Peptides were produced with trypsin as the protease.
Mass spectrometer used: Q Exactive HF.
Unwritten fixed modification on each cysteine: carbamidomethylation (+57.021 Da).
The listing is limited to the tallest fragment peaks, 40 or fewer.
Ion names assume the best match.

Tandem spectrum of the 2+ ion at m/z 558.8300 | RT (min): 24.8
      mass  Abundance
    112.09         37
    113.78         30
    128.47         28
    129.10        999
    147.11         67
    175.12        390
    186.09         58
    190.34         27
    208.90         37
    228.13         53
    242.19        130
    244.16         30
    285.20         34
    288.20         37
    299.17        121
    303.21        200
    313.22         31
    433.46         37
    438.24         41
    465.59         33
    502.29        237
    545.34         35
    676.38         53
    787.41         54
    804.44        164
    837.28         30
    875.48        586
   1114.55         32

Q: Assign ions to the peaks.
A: y1 +R at 175.12; y2 +K at 303.21; y4 +IE at 545.34; y5 +M at 676.38; y6 +Q at 804.44; y7 +A at 875.48; y7++ at 438.24; y8++ +K at 502.29; b2 +LK at 242.19; b3 +A at 313.22; y2-H2O at 285.20; y6-NH3 at 787.41; immonium R-NH3 at 112.09

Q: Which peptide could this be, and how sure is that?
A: LKAQMIEKR
Match confidence: 99%

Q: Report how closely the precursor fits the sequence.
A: Referenced to the computed m/z of 558.8315, the error is -2.7 ppm.

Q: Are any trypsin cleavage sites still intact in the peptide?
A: After K2 and K8; 2 in total.